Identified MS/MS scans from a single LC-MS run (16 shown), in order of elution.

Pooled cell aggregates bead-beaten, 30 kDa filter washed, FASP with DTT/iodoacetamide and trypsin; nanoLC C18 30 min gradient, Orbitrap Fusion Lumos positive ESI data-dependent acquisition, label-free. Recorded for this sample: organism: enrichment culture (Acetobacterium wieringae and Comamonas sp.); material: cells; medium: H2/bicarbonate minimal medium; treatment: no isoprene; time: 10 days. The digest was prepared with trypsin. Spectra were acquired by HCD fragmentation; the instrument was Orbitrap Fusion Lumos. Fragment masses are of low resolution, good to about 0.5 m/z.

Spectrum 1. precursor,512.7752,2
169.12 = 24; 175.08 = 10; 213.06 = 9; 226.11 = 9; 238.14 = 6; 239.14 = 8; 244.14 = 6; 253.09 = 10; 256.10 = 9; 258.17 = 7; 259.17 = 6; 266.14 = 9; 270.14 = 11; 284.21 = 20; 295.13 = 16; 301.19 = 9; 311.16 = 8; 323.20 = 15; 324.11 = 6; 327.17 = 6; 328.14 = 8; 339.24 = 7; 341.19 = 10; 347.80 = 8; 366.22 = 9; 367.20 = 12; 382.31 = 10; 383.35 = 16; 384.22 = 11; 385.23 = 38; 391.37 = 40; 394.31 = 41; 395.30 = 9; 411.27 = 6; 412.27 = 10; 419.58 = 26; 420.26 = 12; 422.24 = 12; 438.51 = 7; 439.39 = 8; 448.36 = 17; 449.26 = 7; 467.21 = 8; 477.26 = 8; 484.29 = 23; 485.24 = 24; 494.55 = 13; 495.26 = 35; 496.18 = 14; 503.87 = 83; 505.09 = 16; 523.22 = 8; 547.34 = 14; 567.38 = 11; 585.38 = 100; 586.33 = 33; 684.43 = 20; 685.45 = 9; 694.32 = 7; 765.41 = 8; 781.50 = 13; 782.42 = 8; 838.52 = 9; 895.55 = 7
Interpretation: EGGPVTVTHK (firm, 99%)
PTMs: none
Monoisotopic mass: 1023.5349 Da
Order not shown by the fragments: H9-K10
Fragment annotation:
169.12 b2-H2O
226.11 b3-H2O
244.14 b3
266.14 y2-H2O
284.21 y2
323.20 b4-H2O
341.19 b4
367.20 y3-H2O
385.23 y3
391.37 y7++
412.27 a5
422.24 b5-H2O
448.36 y9++
467.21 y4-NH3
484.29 y4
503.87 p-H2O++
523.22 b6-H2O
567.38 y5-H2O
585.38 y5
586.33 y5 isotope
684.43 y6
685.45 y6 isotope
781.50 y7
782.42 y7 isotope
838.52 y8
895.55 y9

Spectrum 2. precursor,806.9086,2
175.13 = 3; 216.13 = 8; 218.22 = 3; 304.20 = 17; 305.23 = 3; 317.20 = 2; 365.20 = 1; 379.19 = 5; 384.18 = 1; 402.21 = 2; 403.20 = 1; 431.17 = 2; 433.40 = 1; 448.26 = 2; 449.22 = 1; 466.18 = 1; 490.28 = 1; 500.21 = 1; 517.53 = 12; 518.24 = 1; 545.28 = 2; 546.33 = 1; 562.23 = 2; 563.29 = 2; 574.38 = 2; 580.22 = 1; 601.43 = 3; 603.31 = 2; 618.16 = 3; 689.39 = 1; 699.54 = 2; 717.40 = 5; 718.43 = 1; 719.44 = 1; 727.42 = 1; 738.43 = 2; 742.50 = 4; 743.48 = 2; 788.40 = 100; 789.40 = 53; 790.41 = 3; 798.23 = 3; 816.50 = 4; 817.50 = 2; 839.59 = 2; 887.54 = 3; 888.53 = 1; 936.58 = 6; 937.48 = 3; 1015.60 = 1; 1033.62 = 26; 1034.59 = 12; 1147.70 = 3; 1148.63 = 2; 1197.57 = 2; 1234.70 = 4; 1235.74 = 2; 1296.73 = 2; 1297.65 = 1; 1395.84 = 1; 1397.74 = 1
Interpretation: TNYSNPPTHGGAVVAK (firm, 99%)
PTMs: none
Monoisotopic mass: 1611.8005 Da
Order not shown by the fragments: T1-N2, P7-H9, G10-A12, A15-K16
Fragment annotation:
216.13 b2
218.22 y2
317.20 y3
379.19 b3
517.53 y11++
562.23 b5-H2O
601.43 y7
618.16 y13++
936.58 y10
937.48 y10 isotope
1033.62 y11
1034.59 y11 isotope
1147.70 y12
1148.63 y12 isotope
1197.57 b12
1234.70 y13
1235.74 y13 isotope

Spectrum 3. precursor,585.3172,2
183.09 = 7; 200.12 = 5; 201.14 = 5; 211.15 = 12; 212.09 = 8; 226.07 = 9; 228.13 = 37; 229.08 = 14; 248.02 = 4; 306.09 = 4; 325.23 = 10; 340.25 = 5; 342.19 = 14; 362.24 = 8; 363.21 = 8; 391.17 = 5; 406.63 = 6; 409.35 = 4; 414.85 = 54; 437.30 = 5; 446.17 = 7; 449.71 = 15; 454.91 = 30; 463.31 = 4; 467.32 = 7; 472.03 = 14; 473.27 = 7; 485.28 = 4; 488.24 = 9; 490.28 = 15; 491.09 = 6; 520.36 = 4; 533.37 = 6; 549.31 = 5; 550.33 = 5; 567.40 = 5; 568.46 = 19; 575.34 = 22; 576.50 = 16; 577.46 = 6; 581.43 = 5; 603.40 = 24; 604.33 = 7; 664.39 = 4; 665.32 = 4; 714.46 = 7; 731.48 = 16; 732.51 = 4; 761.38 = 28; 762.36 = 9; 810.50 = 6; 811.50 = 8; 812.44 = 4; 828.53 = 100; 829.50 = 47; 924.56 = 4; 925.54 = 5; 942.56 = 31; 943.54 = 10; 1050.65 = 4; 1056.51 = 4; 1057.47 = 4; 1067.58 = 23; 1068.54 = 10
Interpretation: LNNPQLQNTK (firm, 99%)
PTMs: none
Monoisotopic mass: 1168.6200 Da
Order not shown by the fragments: N8-K10
Fragment annotation:
200.12 a2
211.15 b2-NH3
228.13 b2
325.23 b3-NH3
342.19 b3
362.24 y3
414.85 y7++
472.03 y8++
490.28 y4
491.09 y4 isotope
549.31 b5-H2O
567.40 b5
603.40 y5
604.33 y5 isotope
714.46 y6-NH3
731.48 y6
732.51 y6 isotope
810.50 y7-H2O
811.50 y7-NH3
812.44 y7-NH3 isotope
828.53 y7
829.50 y7 isotope
924.56 y8-H2O
925.54 y8-NH3
942.56 y8
943.54 y8 isotope
1056.51 y9

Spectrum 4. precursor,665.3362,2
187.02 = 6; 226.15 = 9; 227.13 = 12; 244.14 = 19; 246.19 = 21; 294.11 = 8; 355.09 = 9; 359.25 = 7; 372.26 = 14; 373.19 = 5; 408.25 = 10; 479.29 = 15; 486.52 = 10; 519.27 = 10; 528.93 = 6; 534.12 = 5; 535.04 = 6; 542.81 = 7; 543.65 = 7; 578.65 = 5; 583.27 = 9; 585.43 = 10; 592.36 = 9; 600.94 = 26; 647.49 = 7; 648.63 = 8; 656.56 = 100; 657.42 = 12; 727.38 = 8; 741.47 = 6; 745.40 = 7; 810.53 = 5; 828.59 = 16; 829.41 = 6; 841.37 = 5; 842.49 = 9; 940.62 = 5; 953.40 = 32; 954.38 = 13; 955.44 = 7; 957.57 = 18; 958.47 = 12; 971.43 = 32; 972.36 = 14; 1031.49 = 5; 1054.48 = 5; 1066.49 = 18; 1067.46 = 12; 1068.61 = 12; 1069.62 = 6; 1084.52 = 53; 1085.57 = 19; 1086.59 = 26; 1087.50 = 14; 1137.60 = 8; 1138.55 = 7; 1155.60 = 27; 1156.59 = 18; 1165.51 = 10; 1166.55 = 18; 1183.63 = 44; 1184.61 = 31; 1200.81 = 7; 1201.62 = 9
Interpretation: ENEESRPELVK (firm, 99%)
PTMs: none
Monoisotopic mass: 1328.6572 Da
Order not shown by the fragments: none
Fragment annotation:
226.15 b2-H2O
227.13 b2-NH3
244.14 b2
246.19 y2
355.09 b3-H2O
359.25 y3
479.29 y8++
542.81 b9++
585.43 y5
600.94 y10++
656.56 p-H2O++
727.38 b6-H2O
741.47 y6
745.40 b6
810.53 y7-H2O
828.59 y7
829.41 y7 isotope
842.49 b7
940.62 y8-NH3
953.40 b8-H2O
957.57 y8
958.47 y8 isotope
971.43 b8
972.36 b8 isotope
1066.49 b9-H2O
1084.52 b9
1085.57 b9 isotope
1086.59 y9
1087.50 y9 isotope
1155.60 a10
1165.51 b10-H2O
1166.55 b10-NH3
1183.63 b10
1184.61 b10 isotope

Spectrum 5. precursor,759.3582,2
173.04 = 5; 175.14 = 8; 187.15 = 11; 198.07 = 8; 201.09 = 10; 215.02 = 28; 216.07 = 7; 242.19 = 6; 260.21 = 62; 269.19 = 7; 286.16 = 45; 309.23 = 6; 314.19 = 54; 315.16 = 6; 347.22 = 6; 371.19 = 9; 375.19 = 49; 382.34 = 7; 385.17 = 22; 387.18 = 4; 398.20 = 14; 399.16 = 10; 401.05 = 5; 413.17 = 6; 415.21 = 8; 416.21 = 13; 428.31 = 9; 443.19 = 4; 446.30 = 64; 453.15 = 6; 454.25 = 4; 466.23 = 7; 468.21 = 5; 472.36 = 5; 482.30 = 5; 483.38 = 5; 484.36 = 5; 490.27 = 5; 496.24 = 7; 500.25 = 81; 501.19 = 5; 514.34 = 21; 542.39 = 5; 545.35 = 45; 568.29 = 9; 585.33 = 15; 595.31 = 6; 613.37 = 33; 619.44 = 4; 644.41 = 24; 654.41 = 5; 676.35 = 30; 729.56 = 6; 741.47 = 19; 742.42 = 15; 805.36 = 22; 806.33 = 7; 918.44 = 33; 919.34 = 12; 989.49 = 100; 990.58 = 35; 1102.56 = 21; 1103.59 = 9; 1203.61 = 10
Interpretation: AENTIALEGEDAER (firm, 99%)
PTMs: none
Monoisotopic mass: 1516.7005 Da
Order not shown by the fragments: A1-E2, A12-E13
Fragment annotation:
173.04 a2
175.14 y1
201.09 b2
286.16 y2-H2O
315.16 b3
375.19 y3
398.20 b4-H2O
416.21 b4
472.36 y4-H2O
490.27 y4
619.44 y5
676.35 y6
805.36 y7
806.33 y7 isotope
918.44 y8
919.34 y8 isotope
989.49 y9
990.58 y9 isotope
1102.56 y10
1103.59 y10 isotope
1203.61 y11

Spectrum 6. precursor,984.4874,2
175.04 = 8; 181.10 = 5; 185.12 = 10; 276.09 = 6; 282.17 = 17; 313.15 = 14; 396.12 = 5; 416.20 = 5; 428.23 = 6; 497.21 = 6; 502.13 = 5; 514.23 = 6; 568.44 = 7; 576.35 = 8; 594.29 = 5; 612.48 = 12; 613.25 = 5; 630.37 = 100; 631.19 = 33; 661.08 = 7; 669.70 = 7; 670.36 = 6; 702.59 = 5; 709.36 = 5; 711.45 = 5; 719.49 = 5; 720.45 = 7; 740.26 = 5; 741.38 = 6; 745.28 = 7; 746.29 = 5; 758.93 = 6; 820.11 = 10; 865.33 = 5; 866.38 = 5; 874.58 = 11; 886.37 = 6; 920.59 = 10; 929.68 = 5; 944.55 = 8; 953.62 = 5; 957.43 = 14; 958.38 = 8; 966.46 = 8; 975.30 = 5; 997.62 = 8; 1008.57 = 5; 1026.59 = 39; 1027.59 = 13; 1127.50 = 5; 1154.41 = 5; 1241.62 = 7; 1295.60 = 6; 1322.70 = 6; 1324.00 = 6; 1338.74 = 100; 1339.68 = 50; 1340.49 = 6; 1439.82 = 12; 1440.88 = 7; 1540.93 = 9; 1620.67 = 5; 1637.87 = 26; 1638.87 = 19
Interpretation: TTQPTTPNTPALDPQETR (firm, 99%)
PTMs: none
Monoisotopic mass: 1966.9596 Da
Order not shown by the fragments: T1-Q3, A11-L12, D13-E16, T17-R18
Fragment annotation:
175.04 y1 or a2
185.12 b2-H2O
276.09 y2
313.15 b3-H2O
428.23 b4
630.37 y5 or b6
709.36 b7-H2O
711.45 y13-H2O++
720.45 y13++
745.28 y6
874.58 y16-H2O++
929.68 y8
1008.57 y9-H2O
1026.59 y9
1027.59 y9 isotope
1127.50 y10
1241.62 y11
1338.74 y12
1339.68 y12 isotope
1439.82 y13
1440.88 y13 isotope
1540.93 y14
1637.87 y15
1638.87 y15 isotope

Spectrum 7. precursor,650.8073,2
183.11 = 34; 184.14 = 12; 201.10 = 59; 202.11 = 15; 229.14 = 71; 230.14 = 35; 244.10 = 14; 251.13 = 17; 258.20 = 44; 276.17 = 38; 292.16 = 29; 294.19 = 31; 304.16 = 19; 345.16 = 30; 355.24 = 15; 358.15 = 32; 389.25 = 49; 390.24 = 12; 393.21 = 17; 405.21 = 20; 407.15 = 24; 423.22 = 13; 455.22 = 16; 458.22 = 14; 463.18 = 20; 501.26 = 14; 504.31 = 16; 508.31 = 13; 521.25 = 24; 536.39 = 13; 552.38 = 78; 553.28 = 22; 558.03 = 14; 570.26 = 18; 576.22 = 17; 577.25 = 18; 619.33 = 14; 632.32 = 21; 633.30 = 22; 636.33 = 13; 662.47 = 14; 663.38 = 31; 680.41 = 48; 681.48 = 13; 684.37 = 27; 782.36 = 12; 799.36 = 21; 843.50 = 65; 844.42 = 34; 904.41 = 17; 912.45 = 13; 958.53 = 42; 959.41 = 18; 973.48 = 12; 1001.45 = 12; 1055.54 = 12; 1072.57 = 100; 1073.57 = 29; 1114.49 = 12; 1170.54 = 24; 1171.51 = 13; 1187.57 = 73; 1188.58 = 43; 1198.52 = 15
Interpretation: LDNDYQYIEK (firm, 99%)
PTMs: none
Monoisotopic mass: 1299.5983 Da
Order not shown by the fragments: E9-K10
Fragment annotation:
201.10 a2
229.14 b2
258.20 y2-H2O
276.17 y2
389.25 y3
390.24 y3 isotope
458.22 b4
552.38 y4
553.28 y4 isotope
680.41 y5
681.48 y5 isotope
843.50 y6
844.42 y6 isotope
912.45 b7
958.53 y7
959.41 y7 isotope
1055.54 y8-NH3
1072.57 y8
1073.57 y8 isotope
1170.54 y9-NH3
1171.51 y9-NH3 isotope
1187.57 y9
1188.58 y9 isotope

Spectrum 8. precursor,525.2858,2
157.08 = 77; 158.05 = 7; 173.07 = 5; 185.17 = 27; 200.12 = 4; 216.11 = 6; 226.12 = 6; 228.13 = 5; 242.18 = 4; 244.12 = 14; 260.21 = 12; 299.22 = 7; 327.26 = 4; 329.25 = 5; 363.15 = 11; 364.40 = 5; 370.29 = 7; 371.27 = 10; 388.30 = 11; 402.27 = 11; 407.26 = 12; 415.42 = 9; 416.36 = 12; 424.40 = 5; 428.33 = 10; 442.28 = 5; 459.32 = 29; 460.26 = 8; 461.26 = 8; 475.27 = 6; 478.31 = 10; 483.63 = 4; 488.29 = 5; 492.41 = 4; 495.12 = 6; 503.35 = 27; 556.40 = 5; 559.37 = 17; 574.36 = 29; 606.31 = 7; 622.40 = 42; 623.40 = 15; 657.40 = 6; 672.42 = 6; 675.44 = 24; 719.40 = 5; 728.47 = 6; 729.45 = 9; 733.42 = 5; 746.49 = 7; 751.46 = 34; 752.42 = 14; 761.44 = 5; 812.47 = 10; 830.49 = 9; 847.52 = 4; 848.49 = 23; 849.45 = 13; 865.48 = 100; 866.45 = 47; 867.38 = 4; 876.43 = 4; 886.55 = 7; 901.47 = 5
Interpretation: ALNEYAQLK (firm, 99%)
PTMs: none
Monoisotopic mass: 1048.5553 Da
Order not shown by the fragments: A1-L2, L8-K9
Fragment annotation:
157.08 a2
185.17 b2
242.18 y2-H2O
260.21 y2
299.22 b3
370.29 y3-H2O
371.27 y3-NH3
388.30 y3
428.33 b4
442.28 y4-NH3
459.32 y4
460.26 y4 isotope
574.36 b5-NH3
622.40 y5
623.40 y5 isotope
733.42 y6-H2O
751.46 y6
752.42 y6 isotope
847.52 y7-H2O
848.49 y7-NH3
849.45 y7-NH3 isotope
865.48 y7
866.45 y7 isotope
886.55 b8-NH3

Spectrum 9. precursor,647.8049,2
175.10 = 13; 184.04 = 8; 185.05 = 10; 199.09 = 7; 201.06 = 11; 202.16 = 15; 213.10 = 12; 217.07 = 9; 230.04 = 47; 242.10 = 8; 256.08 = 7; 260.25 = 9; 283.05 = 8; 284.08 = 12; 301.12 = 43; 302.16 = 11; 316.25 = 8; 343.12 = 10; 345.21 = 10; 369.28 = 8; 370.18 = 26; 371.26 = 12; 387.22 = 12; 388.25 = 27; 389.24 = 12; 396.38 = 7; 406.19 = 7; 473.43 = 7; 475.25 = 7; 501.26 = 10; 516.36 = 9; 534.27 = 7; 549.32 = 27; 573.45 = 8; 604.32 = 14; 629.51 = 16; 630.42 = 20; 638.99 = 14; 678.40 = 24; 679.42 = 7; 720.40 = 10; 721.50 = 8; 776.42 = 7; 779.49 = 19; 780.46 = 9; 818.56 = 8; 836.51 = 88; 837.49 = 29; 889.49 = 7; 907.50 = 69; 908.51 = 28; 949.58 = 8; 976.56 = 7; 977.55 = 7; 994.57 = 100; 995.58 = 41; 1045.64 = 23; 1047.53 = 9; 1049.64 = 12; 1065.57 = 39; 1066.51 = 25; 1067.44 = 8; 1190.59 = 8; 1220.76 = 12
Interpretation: NDASAGTEGFGLR (firm, 99%)
PTMs: none
Monoisotopic mass: 1293.5949 Da
Order not shown by the fragments: N1-D2, G9-F10, G11-L12
Fragment annotation:
175.10 y1
202.16 a2
213.10 b2-NH3
230.04 b2
283.05 b3-H2O
284.08 b3-NH3
301.12 b3
345.21 y3
370.18 b4-H2O
388.25 b4
475.25 y4-NH3
516.36 b6
549.32 y5
638.99 p-H2O++
678.40 y6
679.42 y6 isotope
779.49 y7
780.46 y7 isotope
818.56 y8-H2O
836.51 y8
837.49 y8 isotope
889.49 y9-H2O
907.50 y9
908.51 y9 isotope
976.56 y10-H2O
977.55 y10-NH3
994.57 y10
995.58 y10 isotope
1047.53 y11-H2O
1065.57 y11
1066.51 y11 isotope

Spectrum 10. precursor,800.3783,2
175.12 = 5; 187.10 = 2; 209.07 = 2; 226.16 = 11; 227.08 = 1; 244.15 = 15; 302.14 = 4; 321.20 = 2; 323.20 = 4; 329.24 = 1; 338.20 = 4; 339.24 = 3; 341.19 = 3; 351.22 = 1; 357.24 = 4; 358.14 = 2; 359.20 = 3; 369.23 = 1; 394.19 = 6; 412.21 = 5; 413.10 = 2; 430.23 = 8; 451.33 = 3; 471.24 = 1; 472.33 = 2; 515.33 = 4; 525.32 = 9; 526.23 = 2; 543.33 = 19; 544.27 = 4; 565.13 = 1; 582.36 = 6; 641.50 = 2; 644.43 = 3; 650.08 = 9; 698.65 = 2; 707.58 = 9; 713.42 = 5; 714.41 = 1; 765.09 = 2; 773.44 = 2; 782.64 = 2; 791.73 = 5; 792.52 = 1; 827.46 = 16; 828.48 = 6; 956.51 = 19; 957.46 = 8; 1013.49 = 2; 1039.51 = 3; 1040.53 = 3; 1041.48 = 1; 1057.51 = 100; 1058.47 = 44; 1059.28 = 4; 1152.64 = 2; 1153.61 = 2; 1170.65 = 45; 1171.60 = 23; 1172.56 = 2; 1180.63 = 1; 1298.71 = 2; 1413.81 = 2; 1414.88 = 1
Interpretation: ADDKITENMMLYR (firm, 99%)
PTMs: none
Monoisotopic mass: 1598.7433 Da
Order not shown by the fragments: A1-D2
Fragment annotation:
175.12 y1
187.10 b2
302.14 b3
321.20 y2-NH3
338.20 y2
412.21 b4-H2O
413.10 b4-H2O isotope
430.23 b4
451.33 y3
515.33 a5
525.32 b5-H2O
543.33 b5
544.27 b5 isotope
582.36 y4
644.43 b6
650.08 y10++
707.58 y11++
713.42 y5
714.41 y5 isotope
773.44 b7
827.46 y6
828.48 y6 isotope
956.51 y7
957.46 y7 isotope
1039.51 y8-H2O
1040.53 y8-NH3
1041.48 y8-NH3 isotope
1057.51 y8
1058.47 y8 isotope
1152.64 y9-H2O
1170.65 y9
1171.60 y9 isotope
1298.71 y10

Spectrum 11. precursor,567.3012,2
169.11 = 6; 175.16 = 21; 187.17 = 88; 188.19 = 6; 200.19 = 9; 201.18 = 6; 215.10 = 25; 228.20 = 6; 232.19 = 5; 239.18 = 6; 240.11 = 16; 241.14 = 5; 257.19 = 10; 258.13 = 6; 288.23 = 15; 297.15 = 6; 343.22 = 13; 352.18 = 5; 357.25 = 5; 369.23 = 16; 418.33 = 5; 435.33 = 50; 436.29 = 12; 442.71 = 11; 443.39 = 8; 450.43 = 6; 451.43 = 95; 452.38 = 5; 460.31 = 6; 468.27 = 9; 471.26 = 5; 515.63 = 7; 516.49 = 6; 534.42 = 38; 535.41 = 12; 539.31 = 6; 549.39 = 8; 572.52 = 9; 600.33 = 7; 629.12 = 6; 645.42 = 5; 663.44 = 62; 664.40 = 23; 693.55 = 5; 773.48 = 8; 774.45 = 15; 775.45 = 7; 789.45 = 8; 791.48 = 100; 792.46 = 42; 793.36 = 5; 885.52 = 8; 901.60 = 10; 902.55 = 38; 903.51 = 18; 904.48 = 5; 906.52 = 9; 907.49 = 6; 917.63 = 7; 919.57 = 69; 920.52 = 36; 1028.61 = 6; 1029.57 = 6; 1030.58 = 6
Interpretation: DVQQEVFIR (firm, 99%)
PTMs: none
Monoisotopic mass: 1132.5877 Da
Order not shown by the fragments: D1-V2
Fragment annotation:
175.16 y1
187.17 a2
215.10 b2
288.23 y2
343.22 b3
418.33 y3-NH3
435.33 y3
436.29 y3 isotope
451.43 y7-H2O++
460.31 y7++
471.26 b4
534.42 y4
535.41 y4 isotope
600.33 b5
645.42 y5-H2O
663.44 y5
664.40 y5 isotope
773.48 y6-H2O
774.45 y6-NH3
775.45 y6-NH3 isotope
791.48 y6
792.46 y6 isotope
901.60 y7-H2O
902.55 y7-NH3
903.51 y7-NH3 isotope
919.57 y7
920.52 y7 isotope

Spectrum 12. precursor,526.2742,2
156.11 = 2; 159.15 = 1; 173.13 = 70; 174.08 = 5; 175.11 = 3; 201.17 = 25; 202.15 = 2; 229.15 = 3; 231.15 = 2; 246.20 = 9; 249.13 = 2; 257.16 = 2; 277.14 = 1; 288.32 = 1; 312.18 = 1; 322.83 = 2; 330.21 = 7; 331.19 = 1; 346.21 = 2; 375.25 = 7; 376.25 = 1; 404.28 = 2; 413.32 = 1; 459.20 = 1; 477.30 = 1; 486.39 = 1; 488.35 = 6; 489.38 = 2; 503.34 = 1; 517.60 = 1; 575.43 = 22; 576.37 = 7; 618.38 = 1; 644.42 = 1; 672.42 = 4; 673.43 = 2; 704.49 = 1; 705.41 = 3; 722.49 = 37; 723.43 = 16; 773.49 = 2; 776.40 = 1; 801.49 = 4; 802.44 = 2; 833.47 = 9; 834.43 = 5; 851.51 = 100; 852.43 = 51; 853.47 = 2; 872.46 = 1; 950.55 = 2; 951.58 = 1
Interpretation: TVEFSLEAR (firm, 99%)
PTMs: none
Monoisotopic mass: 1050.5346 Da
Order not shown by the fragments: A8-R9
Fragment annotation:
173.13 a2
201.17 b2
229.15 y2-NH3
246.20 y2
330.21 b3
375.25 y3
376.25 y3 isotope
477.30 b4
488.35 y4
489.38 y4 isotope
575.43 y5
576.37 y5 isotope
705.41 y6-NH3
722.49 y6
723.43 y6 isotope
833.47 y7-H2O
851.51 y7
852.43 y7 isotope
950.55 y8
951.58 y8 isotope

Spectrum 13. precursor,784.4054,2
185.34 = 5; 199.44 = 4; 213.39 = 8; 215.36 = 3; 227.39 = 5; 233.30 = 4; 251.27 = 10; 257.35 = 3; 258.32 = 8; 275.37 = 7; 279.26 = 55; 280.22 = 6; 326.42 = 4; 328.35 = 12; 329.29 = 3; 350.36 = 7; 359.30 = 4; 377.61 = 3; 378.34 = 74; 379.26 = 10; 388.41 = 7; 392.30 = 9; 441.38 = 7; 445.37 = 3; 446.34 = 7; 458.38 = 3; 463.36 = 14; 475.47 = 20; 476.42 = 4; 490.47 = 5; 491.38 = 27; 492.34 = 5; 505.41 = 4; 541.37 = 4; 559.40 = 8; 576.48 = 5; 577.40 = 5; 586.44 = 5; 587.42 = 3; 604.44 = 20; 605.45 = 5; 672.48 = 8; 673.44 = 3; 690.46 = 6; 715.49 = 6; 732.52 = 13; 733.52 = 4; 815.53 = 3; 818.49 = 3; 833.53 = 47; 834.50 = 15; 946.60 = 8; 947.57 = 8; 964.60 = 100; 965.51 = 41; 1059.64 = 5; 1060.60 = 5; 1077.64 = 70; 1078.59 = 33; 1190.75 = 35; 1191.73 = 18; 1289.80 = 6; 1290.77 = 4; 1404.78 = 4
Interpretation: YDVLIMTQESLQK (firm, 99%)
PTMs: none
Monoisotopic mass: 1566.7963 Da
Order not shown by the fragments: Y1-D2, Q8-E9, Q12-K13
Fragment annotation:
251.27 a2
257.35 y2-H2O
258.32 y2-NH3
275.37 y2
279.26 b2
350.36 a3
378.34 b3
379.26 b3 isotope
388.41 y3
458.38 y4-NH3
463.36 a4
475.47 y4
476.42 y4 isotope
491.38 b4
492.34 b4 isotope
576.48 a5
604.44 y5 or b5
715.49 y6-NH3
732.52 y6
733.52 y6 isotope
815.53 y7-H2O
818.49 b7-H2O
833.53 y7
834.50 y7 isotope
946.60 b8-H2O or y8-H2O
964.60 y8
965.51 y8 isotope
1059.64 y9-H2O
1077.64 y9
1078.59 y9 isotope
1190.75 y10
1191.73 y10 isotope
1289.80 y11
1290.77 y11 isotope

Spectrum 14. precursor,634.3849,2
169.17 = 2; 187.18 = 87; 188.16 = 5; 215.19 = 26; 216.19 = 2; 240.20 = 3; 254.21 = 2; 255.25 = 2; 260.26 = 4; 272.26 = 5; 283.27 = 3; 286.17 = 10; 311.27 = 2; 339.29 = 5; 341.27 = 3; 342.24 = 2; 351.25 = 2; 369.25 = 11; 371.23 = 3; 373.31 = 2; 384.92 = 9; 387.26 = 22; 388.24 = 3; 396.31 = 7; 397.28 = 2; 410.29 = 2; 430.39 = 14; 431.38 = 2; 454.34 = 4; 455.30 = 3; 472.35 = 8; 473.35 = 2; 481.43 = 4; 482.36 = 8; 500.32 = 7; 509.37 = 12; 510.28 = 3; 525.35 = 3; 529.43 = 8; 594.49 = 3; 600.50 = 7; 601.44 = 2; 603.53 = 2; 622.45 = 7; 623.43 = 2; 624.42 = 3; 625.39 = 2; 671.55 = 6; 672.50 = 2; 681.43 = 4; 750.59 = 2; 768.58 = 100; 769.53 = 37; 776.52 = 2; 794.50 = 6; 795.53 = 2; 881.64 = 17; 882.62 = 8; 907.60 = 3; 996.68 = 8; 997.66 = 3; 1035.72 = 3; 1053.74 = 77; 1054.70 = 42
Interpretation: TLGDLPAAVGILK (firm, 99%)
PTMs: none
Monoisotopic mass: 1266.7547 Da
Order not shown by the fragments: T1-L2, L12-K13
Fragment annotation:
187.18 a2
215.19 b2
254.21 b3-H2O
260.26 y2
272.26 b3
369.25 b4-H2O
373.31 y3
384.92 y8++
387.26 b4
388.24 b4 isotope
430.39 y4
431.38 y4 isotope
472.35 a5
482.36 b5-H2O
500.32 b5
529.43 y5
600.50 y6
601.44 y6 isotope
671.55 y7
672.50 y7 isotope
768.58 y8
769.53 y8 isotope
881.64 y9
882.62 y9 isotope
996.68 y10
997.66 y10 isotope
1035.72 y11-H2O
1053.74 y11
1054.70 y11 isotope

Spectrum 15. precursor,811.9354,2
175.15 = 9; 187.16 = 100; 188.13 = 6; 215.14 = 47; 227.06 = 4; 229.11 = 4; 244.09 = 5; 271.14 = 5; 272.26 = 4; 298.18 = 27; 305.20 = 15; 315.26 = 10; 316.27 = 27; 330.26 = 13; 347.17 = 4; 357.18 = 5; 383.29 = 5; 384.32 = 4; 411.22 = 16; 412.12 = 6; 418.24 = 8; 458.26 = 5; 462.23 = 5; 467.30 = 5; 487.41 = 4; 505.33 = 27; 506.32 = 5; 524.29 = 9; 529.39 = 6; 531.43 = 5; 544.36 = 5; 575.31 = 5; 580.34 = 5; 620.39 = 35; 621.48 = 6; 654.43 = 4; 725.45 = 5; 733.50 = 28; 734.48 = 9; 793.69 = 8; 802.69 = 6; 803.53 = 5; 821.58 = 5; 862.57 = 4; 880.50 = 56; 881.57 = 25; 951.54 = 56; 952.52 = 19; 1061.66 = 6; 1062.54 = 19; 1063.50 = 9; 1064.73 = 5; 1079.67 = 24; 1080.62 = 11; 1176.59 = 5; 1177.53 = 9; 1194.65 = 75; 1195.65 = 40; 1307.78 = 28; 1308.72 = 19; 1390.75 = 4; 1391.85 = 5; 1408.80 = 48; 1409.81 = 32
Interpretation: TITLDQAFIDSLGTK (firm, 99%)
PTMs: none
Monoisotopic mass: 1621.8563 Da
Order not shown by the fragments: T1-I2, G13-K15
Fragment annotation:
187.16 a2
215.14 b2
298.18 b3-H2O
305.20 y3
316.27 b3
411.22 b4-H2O
412.12 b4-H2O isotope
418.24 y4
467.30 y9-H2O++
487.41 y5-H2O
505.33 y5
506.32 y5 isotope
531.43 y10-H2O++
544.36 b5
620.39 y6
621.48 y6 isotope
725.45 b7-H2O
733.50 y7
734.48 y7 isotope
880.50 y8
881.57 y8 isotope
951.54 y9
952.52 y9 isotope
1061.66 y10-H2O
1062.54 y10-NH3
1063.50 y10-NH3 isotope
1079.67 y10
1080.62 y10 isotope
1176.59 y11-H2O
1194.65 y11
1195.65 y11 isotope
1307.78 y12
1308.72 y12 isotope
1390.75 y13-H2O
1391.85 y13-NH3
1408.80 y13
1409.81 y13 isotope

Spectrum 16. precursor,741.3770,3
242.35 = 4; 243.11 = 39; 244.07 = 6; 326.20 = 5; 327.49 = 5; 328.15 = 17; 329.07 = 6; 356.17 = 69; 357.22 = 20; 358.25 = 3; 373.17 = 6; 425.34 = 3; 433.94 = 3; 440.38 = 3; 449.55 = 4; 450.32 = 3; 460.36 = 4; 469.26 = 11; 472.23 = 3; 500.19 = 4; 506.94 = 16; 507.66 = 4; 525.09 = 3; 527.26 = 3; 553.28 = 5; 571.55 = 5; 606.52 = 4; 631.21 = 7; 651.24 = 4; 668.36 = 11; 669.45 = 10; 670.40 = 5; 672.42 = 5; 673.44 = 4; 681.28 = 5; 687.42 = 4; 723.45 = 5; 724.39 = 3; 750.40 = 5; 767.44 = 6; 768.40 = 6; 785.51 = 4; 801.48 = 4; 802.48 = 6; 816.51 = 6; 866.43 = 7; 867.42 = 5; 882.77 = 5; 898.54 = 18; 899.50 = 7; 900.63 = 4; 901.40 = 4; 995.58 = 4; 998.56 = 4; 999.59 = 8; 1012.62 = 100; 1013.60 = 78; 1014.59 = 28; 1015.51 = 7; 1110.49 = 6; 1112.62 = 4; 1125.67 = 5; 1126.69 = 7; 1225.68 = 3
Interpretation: YTFNPQDMLITPGIVDEIR (good, 90%)
PTMs: none
Monoisotopic mass: 2221.1089 Da
Order not shown by the fragments: Y1-D7, G13-R19
Fragment annotation:
801.48 y7
866.43 b7
898.54 y8
899.50 y8 isotope
999.59 y9
1110.49 b9
1112.62 y10
1225.68 y11